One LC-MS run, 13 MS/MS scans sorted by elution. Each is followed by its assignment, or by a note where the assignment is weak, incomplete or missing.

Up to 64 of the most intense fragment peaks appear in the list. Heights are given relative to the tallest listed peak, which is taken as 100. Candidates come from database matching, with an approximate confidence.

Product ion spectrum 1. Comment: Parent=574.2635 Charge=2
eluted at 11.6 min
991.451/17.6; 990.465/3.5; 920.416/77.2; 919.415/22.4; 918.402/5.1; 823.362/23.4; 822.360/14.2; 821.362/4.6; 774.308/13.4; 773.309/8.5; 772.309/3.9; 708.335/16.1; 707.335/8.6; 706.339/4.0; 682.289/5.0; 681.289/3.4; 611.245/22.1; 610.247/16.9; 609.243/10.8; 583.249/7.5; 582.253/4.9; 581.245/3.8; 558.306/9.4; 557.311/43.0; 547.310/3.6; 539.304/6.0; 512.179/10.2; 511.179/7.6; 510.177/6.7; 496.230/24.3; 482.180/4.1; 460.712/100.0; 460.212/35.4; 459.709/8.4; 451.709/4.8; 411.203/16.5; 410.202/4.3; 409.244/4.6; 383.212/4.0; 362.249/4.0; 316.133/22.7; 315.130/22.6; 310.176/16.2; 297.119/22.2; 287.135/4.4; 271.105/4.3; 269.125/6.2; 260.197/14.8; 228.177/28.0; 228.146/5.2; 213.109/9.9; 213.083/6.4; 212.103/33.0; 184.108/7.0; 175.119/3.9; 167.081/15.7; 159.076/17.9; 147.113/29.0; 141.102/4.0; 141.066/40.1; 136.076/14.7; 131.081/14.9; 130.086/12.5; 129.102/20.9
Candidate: GTAPDC[Carbamidomethyl]HVYK (almost certain, 99%)
Annotation: 141.066 [b2-18]; 212.103 [b3-18]; 147.113 [y1]; 129.102 [y1-18]; 159.076 [b2]; 310.176 [y2]; 131.081 [a2]; 136.076 [immonium Y]; 130.086 [y1-17]; 609.243 [PDC[Carbamidomethyl]HV internal]; 459.709 [y7^2]; 510.177 [PDC[Carbamidomethyl]H internal]; 821.362 [y6]; 409.244 [y3]; 706.339 [y5]; 772.309 [PDC[Carbamidomethyl]HVY internal]

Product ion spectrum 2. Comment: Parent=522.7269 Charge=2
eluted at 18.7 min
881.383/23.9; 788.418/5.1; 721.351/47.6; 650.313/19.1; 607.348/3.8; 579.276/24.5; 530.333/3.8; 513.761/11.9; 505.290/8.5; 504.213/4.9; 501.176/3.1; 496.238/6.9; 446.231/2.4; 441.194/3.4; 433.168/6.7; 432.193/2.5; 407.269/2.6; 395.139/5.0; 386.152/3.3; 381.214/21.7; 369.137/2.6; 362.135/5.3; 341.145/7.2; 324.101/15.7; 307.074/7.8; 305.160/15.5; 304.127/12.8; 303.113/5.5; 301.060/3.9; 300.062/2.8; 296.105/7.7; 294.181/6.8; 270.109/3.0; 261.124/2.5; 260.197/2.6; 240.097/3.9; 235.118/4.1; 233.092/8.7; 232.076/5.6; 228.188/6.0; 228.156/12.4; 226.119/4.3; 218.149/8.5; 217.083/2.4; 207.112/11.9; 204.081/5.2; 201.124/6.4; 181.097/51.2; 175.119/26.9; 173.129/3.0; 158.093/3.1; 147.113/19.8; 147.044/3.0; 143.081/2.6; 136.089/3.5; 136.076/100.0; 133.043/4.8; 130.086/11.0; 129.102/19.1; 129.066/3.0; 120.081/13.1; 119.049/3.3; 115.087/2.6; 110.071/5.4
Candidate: YC[Carbamidomethyl]AAT[Dehydrated]DYAK (highly likely, 85%) / YC[Carbamidomethyl]AATD[Dehydrated]YAK (less likely, 5%)
Too few site-determining ions to place the modification firmly.
Annotation (first sequence): 136.076 [immonium Y]; 721.351 [y7]; 579.276 [y5]; 881.383 [y8]; 381.214 [y3]; 147.113 [y1]; 129.102 [y1-18]; 650.313 [y6]; 324.101 [b2]; 130.086 [y1-17]; 218.149 [y2]; 296.105 [a2]; 341.145 [AAT[Dehydrated]D internal]; 496.238 [y4]; 433.168 [AT[Dehydrated]DY internal]; 201.124 [y2-17]; 232.076 [C[Carbamidomethyl]A internal]; 303.113 [C[Carbamidomethyl]AA internal]; 362.135 [T[Dehydrated]DY internal]; 204.081 [C[Carbamidomethyl]A-28 internal]; 395.139 [b3]; 133.043 [immonium C(cam)]; 226.119 [AAT[Dehydrated] internal]; 441.194 [y8^2]; 386.152 [C[Carbamidomethyl]AAT[Dehydrated] internal]; 270.109 [AT[Dehydrated]D internal]; 143.081 [AA internal]; 115.087 [AA-28 internal]; 432.193 [y8-18^2]

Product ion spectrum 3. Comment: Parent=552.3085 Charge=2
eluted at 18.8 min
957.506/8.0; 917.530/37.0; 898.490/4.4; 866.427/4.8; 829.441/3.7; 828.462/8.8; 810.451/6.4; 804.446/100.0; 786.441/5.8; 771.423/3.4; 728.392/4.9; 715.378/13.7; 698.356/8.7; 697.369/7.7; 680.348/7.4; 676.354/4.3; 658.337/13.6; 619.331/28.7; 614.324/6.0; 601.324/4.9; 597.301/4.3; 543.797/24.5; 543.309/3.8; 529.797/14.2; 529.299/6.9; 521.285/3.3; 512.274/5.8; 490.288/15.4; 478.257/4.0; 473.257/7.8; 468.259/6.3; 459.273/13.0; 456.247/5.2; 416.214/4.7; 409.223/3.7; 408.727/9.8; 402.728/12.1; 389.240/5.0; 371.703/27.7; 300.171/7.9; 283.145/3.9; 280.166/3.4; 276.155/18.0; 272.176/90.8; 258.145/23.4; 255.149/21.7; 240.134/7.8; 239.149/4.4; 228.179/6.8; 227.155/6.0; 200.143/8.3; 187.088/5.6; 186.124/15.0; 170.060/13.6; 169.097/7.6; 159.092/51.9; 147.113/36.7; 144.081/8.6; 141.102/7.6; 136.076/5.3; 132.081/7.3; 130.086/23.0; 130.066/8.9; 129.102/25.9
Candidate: WIK[Carbamidomethyl]ETIEK (more likely than not, 75%)
Annotation: 804.446 [y6]; 272.176 [a2]; 159.092 [immonium W]; 917.530 [y7]; 147.113 [y1]; 619.331 [y5]; 129.102 [y1-18]; 543.797 [precursor-17^2]; 258.145 [y2-18]; 130.086 [y1-17]; 276.155 [y2]; 490.288 [y4]; 715.378 [b5]; 459.273 [y7^2]; 402.728 [y6^2]; 828.462 [b6]; 698.356 [b5-17]; 957.506 [b7]; 300.171 [b2]; 473.257 [y4-17]; 697.369 [b5-18]; 529.299 [IK[Carbamidomethyl]ET internal]; 810.451 [b6-18]; 468.259 [b3-17]; 614.324 [b4]; 786.441 [y6-18]; 389.240 [y3]; 601.324 [y5-18]; 416.214 [K[Carbamidomethyl]ET internal]; 597.301 [b4-17]; 543.309 [precursor-18^2]

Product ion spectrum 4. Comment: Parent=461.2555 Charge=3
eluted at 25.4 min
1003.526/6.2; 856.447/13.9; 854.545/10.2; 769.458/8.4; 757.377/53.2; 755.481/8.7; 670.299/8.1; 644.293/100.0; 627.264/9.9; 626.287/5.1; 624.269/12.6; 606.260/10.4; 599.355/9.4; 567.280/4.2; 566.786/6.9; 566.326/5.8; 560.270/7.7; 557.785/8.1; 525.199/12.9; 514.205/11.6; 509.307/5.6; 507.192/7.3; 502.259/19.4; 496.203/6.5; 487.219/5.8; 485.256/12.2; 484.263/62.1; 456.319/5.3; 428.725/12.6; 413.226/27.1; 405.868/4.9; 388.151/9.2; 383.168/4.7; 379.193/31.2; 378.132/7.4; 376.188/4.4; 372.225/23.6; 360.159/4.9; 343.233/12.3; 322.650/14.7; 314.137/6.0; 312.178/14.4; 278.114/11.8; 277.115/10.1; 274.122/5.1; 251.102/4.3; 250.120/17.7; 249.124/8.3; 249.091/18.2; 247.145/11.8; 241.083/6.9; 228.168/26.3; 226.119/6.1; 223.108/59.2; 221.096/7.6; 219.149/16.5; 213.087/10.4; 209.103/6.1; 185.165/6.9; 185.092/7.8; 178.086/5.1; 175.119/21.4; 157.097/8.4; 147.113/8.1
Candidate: SYNYVNK[Carbamidomethyl]LPVK (about even, 40%)
Annotation: 223.108 [a2]; 228.168 [y2-18]; 343.233 [y3]; 854.545 [y7]; 755.481 [y6]; 147.113 [y1]; 560.270 [b9-17^2]; 566.326 [y9^2]; 509.307 [y8^2]; 456.319 [y4]; 251.102 [b2]

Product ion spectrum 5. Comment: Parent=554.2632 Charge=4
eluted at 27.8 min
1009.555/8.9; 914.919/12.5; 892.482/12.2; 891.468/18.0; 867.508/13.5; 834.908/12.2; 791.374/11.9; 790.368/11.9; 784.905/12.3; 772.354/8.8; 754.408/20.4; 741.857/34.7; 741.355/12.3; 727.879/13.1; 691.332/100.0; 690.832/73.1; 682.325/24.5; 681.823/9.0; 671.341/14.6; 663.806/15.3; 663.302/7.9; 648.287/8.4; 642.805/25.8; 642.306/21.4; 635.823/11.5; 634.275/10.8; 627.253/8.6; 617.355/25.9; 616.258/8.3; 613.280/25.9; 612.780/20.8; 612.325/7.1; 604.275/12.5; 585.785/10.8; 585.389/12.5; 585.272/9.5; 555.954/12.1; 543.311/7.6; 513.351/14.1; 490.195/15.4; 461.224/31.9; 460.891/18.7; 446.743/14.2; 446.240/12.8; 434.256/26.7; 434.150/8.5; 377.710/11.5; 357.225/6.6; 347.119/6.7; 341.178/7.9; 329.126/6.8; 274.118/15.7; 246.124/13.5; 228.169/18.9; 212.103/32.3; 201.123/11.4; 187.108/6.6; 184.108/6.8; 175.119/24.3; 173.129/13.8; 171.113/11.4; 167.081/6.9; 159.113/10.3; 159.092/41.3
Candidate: no reliable match

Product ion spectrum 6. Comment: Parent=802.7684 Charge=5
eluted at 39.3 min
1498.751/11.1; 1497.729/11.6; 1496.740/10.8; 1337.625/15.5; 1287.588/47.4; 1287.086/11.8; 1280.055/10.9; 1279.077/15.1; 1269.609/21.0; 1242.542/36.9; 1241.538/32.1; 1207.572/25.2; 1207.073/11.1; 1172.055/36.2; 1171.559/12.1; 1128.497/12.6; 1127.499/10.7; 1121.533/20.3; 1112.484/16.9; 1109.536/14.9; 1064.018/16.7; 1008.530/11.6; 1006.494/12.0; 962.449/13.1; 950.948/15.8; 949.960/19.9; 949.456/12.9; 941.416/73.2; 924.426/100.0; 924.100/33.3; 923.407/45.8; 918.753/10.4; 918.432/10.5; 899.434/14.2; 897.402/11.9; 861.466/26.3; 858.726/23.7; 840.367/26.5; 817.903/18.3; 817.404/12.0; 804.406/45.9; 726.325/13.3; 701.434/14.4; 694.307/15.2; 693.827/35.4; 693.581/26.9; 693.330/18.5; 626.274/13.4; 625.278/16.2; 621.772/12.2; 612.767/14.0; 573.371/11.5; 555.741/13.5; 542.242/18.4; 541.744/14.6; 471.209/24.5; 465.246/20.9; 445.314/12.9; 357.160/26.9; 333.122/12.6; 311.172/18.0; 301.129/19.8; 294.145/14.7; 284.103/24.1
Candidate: DVLHC[Carbamidomethyl]TNTWNPVC[Carbamidomethyl]ATDDITYHNIC[Carbamidomethyl]TFC[Carbamidomethyl]QQK[Carbamidomethyl]LK (more likely than not, 65%) / DVLHC[Carbamidomethyl]TNTWNPVC[Carbamidomethyl]ATDDITYHNIC[Carbamidomethyl]TFC[Carbamidomethyl]QQKLK[Carbamidomethyl] (less likely, 5%)
Too few site-determining ions to place the modification firmly.
Annotation (first sequence): 941.416 [b8]; 923.407 [b8-18]; 1242.542 [b10 iso1]; 1241.538 [b10]; 357.160 [PVC[Carbamidomethyl] internal]; 840.367 [b7]; 861.466 [y6]; 1207.572 [y19^2 iso1]; 471.209 [b8^2]; 1269.609 [y9]; 465.246 [b4]; 949.960 [y14^2 iso1]; 817.903 [y12^2 iso1]; 311.172 [NPV internal]; 625.278 [b5]; 701.434 [y5]; 612.767 [b10-17^2]; 555.741 [b9-17^2]; 726.325 [b6]; 949.456 [y14^2]; 445.314 [y3]; 333.122 [C[Carbamidomethyl]AT internal]; 1128.497 [b9 iso1]; 1171.559 [y18^2]; 817.404 [y12^2]; 1287.086 [y20^2]; 1008.530 [y7]; 573.371 [y4]; 1207.073 [y19^2]; 1496.740 [y11]; 1127.499 [b9]

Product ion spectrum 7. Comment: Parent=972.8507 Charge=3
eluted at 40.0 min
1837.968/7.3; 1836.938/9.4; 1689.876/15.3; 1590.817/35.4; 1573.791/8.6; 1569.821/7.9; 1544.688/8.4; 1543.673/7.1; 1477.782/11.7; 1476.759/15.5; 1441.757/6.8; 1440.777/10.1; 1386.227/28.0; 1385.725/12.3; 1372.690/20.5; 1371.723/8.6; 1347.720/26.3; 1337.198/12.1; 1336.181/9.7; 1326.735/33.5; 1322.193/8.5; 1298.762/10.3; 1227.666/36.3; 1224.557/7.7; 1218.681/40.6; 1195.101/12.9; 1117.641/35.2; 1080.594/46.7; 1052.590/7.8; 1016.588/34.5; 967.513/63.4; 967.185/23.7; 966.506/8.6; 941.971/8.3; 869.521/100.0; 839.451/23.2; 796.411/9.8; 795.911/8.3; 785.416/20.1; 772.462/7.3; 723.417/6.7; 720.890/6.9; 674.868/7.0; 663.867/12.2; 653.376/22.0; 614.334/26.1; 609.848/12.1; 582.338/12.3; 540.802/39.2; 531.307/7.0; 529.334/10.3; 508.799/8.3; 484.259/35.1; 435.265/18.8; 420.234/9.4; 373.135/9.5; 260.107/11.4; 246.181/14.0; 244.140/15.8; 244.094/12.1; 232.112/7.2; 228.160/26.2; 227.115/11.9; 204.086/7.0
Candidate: SRPLQAWQLFVNEETTFPSRPSVVK (more likely than not, 75%)
Annotation: 869.521 [y8]; 967.513 [b8]; 1080.594 [b9]; 1218.681 [y11]; 540.802 [b9^2]; 1227.666 [b10]; 1590.817 [y14]; 1117.641 [y10]; 484.259 [b8^2]; 1016.588 [y9]; 1326.735 [b11]; 1386.227 [b24^2 iso1]; 1347.720 [y12]; 614.334 [b10^2]; 967.185 [precursor-17^3]; 839.451 [b7]; 653.376 [b6]; 785.416 [b13^2]; 435.265 [y8^2]; 244.140 [b2]; 1476.759 [y13]; 1689.876 [y15]; 246.181 [y2]; 1385.725 [b24^2]; 582.338 [b5]; 663.867 [b11^2]; 244.094 [NE internal]; 609.848 [y11^2]; 1337.198 [y23^2]; 227.115 [b2-17]; 529.334 [y5]; 1440.777 [b12]; 796.411 [y14^2 iso1]; 1336.181 [b23^2]; 373.135 [NEE internal]; 1836.938 [y16]; 420.234 [b7^2]; 1573.791 [y14-17]; 966.506 [y17-18^2]; 795.911 [y14^2]; 941.971 [b16-18^2]; 508.799 [y9^2]; 1569.821 [b13]; 772.462 [y7]; 720.890 [b12^2]

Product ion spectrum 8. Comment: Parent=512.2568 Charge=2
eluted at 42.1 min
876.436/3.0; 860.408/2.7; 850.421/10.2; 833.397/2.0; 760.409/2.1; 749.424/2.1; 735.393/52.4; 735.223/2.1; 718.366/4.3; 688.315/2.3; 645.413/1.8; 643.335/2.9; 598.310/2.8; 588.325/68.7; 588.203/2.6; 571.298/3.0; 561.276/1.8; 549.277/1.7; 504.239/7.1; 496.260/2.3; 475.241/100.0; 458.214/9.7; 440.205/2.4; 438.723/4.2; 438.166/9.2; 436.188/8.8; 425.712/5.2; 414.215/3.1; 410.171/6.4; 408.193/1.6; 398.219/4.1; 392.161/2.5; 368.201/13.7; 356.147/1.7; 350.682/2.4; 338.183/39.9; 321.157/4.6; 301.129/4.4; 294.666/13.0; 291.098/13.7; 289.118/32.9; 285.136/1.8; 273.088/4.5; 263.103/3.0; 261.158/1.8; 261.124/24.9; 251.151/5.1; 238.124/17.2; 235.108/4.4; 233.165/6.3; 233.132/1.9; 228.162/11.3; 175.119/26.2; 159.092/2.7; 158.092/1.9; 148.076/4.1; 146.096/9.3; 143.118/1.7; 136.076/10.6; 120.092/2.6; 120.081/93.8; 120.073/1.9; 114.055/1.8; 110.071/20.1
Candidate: [Delta:H(2)C(2)]-FDFLHYR (highly likely, 90%)
Annotation: 475.241 [y3]; 120.081 [immonium F]; 588.325 [y4]; 735.393 [y5]; 338.183 [y2]; 289.118 [b2]; 175.119 [y1]; 261.124 [a2]; 110.071 [immonium H]; 368.201 [y5^2]; 294.666 [y4^2]; 136.076 [immonium Y]; 850.421 [y6]; 458.214 [y3-17]; 146.096 [a1]; 436.188 [b3]; 233.165 [FL-28 internal]; 425.712 [y6^2]; 251.151 [LH internal]; 321.157 [y2-17]; 235.108 [DF-28 internal]; 301.129 [HY internal]; 718.366 [y5-17]; 398.219 [FLH internal]; 414.215 [LHY internal]; 571.298 [y4-17]; 263.103 [DF internal]; 833.397 [y6-17]; 158.092 [y1-17]; 261.158 [FL internal]; 549.277 [b4]; 408.193 [a3]

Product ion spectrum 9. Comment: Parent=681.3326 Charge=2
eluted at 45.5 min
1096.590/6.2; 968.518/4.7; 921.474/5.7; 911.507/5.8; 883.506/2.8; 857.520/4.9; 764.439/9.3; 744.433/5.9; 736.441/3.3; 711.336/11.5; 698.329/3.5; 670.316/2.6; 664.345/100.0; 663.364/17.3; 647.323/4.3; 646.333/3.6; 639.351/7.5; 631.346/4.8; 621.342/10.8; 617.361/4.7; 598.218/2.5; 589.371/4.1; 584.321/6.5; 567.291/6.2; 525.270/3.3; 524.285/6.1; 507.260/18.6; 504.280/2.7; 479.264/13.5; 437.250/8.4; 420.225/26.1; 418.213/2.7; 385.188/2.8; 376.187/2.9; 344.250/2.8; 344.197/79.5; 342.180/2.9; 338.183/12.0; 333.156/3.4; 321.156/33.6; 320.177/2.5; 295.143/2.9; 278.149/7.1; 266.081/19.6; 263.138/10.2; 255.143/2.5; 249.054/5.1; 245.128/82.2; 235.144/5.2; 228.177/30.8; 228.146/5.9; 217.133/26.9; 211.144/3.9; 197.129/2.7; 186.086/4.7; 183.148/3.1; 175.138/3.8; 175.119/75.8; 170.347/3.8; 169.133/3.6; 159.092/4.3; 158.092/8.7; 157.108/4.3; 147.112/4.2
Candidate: KLDFLFFGQC[Carbamidomethyl]S (more likely than not, 75%)
Annotation: 266.081 [y2]; 764.439 [b6]; 1096.590 [b9]; 911.507 [b7]; 968.518 [b8]; 617.361 [b5]; 589.371 [a5]; 736.441 [a6]; 883.506 [a7]; 504.280 [b4]; 598.218 [y5]

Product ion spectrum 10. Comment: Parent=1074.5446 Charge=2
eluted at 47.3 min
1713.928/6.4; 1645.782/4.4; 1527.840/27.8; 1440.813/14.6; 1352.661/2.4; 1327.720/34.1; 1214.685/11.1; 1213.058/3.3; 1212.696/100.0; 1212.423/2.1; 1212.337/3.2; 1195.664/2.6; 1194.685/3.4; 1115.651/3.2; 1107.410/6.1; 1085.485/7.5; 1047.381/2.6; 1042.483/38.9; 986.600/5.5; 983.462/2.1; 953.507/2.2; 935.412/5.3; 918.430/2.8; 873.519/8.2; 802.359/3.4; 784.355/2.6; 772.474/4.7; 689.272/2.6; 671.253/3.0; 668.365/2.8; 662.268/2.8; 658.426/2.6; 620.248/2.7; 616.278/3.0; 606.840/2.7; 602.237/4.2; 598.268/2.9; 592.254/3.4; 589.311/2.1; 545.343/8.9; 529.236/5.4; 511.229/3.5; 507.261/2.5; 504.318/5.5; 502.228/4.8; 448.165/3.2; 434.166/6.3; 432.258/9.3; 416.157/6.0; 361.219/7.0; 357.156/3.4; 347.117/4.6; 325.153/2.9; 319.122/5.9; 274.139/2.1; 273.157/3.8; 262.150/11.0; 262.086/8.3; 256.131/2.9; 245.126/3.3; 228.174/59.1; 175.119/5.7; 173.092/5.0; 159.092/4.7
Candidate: TATC[Carbamidomethyl]WSLDPELTNILAVSR picked at isotope +1 (almost certain, 99%)
Annotation: 1212.696 [y11]; 1327.720 [y12]; 1527.840 [y14]; 1440.813 [y13]; 262.150 [y2]; 432.258 [y4]; 545.343 [y5]; 262.086 [TC[Carbamidomethyl] internal]; 873.519 [y8]; 361.219 [y3]; 1713.928 [y15]; 434.166 [b4]; 416.157 [b4-18]; 319.122 [C[Carbamidomethyl]W-28 internal]; 175.119 [y1]; 986.600 [y9]; 173.092 [b2]; 502.228 [WSLD internal]; 772.474 [y7]; 159.092 [immonium W]; 347.117 [C[Carbamidomethyl]W internal]; 602.237 [b5-18]; 802.359 [b7-18]; 592.254 [a5]; 1194.685 [y11-18]; 245.126 [y2-17]; 448.165 [TC[Carbamidomethyl]W internal]; 1115.651 [y10]; 256.131 [b3-18]; 668.365 [PELTNI internal]; 620.248 [b5]; 606.840 [y11^2]; 658.426 [y6]; 689.272 [b6-18]; 1195.664 [y11-17]; 274.139 [b3]

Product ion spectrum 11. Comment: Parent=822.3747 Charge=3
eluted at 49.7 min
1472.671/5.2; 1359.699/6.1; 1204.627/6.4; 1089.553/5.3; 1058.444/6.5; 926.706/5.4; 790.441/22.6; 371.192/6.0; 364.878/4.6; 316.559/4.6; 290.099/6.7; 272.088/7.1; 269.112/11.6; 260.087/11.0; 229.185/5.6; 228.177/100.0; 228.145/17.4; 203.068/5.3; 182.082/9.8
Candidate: SDSYFSWSNWWNNPGFTIQK picked at isotope +1 (about even, 60%)
Annotation: 790.441 [y7]; 272.088 [b3-18]; 290.099 [b3]; 1204.627 [y10]; 203.068 [b2]

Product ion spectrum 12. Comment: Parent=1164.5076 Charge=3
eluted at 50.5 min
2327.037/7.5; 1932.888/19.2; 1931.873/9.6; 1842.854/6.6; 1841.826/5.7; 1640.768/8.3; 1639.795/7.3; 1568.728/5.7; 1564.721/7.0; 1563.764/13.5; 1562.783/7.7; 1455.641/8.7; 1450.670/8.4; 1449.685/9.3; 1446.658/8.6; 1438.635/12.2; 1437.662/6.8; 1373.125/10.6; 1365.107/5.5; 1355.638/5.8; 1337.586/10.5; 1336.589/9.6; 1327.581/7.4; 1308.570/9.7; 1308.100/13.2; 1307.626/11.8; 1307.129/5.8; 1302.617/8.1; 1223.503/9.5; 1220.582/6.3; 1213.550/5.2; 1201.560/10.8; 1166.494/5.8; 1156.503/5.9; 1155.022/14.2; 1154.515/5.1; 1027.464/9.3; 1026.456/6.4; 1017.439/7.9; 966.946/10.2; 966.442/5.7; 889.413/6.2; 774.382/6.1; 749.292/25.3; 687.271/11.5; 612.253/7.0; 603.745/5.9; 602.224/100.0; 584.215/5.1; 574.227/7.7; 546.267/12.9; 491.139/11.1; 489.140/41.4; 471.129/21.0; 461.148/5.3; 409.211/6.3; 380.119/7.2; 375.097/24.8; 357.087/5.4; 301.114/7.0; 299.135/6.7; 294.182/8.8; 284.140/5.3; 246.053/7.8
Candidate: [Formyl]-C[Carbamidomethyl]GENLFMSSIPNSWSDAIQNWHDEVHDFK (about even, 40%)
Annotation: 602.224 [b5]; 489.140 [b4]; 749.292 [b6]; 375.097 [b3]; 471.129 [b4-18]; 546.267 [y4]; 687.271 [PNSWSD internal]; 1308.570 [y10-18]; 294.182 [y2]; 246.053 [b2]; 574.227 [a5]; 301.114 [GEN internal]; 299.135 [PNS internal]; 1026.456 [y8]; 409.211 [y3]; 889.413 [y7]; 774.382 [y6]; 357.087 [b3-18]; 461.148 [a4]; 584.215 [b5-18]; 1154.515 [y19-17^2]

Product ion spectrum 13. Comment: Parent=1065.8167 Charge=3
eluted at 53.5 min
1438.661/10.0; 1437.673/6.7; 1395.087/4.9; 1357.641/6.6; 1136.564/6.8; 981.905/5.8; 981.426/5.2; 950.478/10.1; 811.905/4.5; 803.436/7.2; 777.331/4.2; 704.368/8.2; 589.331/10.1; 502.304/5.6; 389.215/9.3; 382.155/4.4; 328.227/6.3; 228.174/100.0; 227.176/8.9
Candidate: ILLYNGDVDMAC[Carbamidomethyl]NFMGDEWFVDSLNQK picked at isotope +1 (highly likely, 90%)
Annotation: 950.478 [y8]; 589.331 [y5]; 389.215 [y3]; 227.176 [b2]; 704.368 [y6]; 803.436 [y7]; 1136.564 [y9]; 1437.673 [y12]; 502.304 [y4]

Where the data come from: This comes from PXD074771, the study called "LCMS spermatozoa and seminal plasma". The sample was sourced from Equus caballus. Paired proteomic comparison of seminal plasma and spermatozoa fractions obtained from the same ejaculates of adult stallions. The aim is to compare abundance-based functional specialization between the two semen compartments. The sample: material: seminal plasma. Peptides were produced with trypsin as the protease. MS2 spectra: HCD, acquired on Q Exactive HF.